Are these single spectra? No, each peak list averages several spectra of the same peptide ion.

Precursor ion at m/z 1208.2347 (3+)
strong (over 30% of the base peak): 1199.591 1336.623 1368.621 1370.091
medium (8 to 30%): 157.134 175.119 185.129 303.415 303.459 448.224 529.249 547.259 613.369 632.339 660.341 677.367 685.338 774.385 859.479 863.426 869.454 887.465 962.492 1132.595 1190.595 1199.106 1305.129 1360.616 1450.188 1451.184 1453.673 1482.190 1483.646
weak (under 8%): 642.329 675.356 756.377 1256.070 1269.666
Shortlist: {"AIAGSM[+15.9949]IGGIPETQEM[+15.9949]LDFC[+57.0215]AEHGIVADIEM[+15.9949]IR": "highly likely"}
Calculated mass: 3621.6823 Da
Share of listed intensity explained: 66%
Protein: Aldehyde reductase YahK (yahK, P75691)
Residues: 288-320
Protein's organism: Escherichia coli
Residues whose order the peaks leave open: A1-I2, A3-M6, P11-E22, G24-I25, A27-D28, I29-I32
Fragment annotation: 157.134 is a2; 175.119 is y1; 185.129 is b2; 529.249 is b6-H2O; 547.259 is b6; 613.369 is y5-CH4SO; 632.339 is a7; 642.329 is b7-H2O; 660.341 is b7; 677.367 is y5; 756.377 is b9-H2O; 774.385 is b9; 859.479 is a10; 863.426 is y7; 869.454 is b10-H2O; 887.465 is b10; 962.492 is y8; 1132.595 is y10; 1269.666 is y11; 1336.623 is y23-CH4SO²⁺; 1368.621 is y23²⁺; 1450.188 is y26-CH4SO²⁺; 1453.673 is y25²⁺; 1482.190 is y26²⁺

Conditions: Species of origin: Escherichia coli. The technique used to fragment the peptides was HCD.